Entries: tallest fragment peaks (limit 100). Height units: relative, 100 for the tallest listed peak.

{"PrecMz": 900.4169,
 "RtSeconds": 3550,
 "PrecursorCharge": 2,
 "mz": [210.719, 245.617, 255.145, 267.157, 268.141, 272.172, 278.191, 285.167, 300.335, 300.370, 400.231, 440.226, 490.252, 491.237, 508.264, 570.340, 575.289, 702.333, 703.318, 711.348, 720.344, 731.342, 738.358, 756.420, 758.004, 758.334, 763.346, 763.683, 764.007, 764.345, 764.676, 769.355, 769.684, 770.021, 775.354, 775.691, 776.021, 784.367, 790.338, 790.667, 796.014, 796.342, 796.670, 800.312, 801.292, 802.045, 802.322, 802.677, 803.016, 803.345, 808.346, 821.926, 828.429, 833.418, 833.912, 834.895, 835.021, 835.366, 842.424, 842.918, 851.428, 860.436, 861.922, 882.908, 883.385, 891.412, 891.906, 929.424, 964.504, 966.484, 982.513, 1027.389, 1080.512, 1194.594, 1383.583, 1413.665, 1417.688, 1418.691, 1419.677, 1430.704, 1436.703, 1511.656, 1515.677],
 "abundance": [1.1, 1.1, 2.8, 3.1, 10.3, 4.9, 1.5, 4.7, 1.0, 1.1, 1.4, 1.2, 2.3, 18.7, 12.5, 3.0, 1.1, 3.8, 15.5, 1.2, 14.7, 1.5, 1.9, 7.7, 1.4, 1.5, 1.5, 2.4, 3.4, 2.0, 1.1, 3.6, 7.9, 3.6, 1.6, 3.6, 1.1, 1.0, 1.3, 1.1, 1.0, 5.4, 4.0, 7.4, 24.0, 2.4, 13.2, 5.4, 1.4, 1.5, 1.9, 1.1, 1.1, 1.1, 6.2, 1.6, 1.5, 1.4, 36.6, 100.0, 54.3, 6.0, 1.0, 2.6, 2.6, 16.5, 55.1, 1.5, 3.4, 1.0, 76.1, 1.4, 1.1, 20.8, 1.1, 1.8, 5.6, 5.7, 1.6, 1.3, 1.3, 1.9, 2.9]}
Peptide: QRPGS[Phospho]PDPEWGLQPR
ID confidence: 99%
PTMs: phosphorylation on S5; Chemical formula: C75H115N24O26P; Precursor error: +2.2 ppm; Bonds covered: 7 of 14; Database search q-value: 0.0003; Measured neutral mass: 1798.819 Da; Residues the ladder does not order: Q1-R2, P3-S5, P6-D7, P8-E9, G11-L12, P14-R15
Annotation:
- y8, 982.51
- p-NH3 2+, 891.91
- p-H3PO4 2+, 851.43
- b7-NH3, 801.29
- y10, 1194.59
- p-H2O 2+, 891.41
- b7-H3PO4, 720.34
- b5-H3PO4, 508.26
- b2-NH3, 268.14
- y6, 756.42
- b7-H2O, 800.31
- y13-H3PO4 isotope, 1418.69
- y13-H3PO4, 1417.69
- y2, 272.17
- b2, 285.17
- y8-H2O, 964.50
- b2-H2O, 267.16
- y5, 570.34
- y13, 1515.68
- y2-NH3, 255.15
- y13 2+, 758.33
- b9-NH3, 1027.39
- y3, 400.23
- PEWGLQ internal, 711.35
- b12-NH3, 1383.58
- y9-NH3, 1080.51

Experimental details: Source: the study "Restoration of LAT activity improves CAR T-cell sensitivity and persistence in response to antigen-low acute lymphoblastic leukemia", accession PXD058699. Source organism: Homo sapiens. Sample details: strain: Jurkat (CD22BBz CAR clone) co-incubated with NALM6; material: cells; time: 15 min co-incubation; extract: phosphopeptides (TiO2 and Fe-NTA enrichment); fraction: high pH fraction 6. The digest was prepared with trypsin. Which instrument and fragmentation? Q Exactive HF-X and HCD.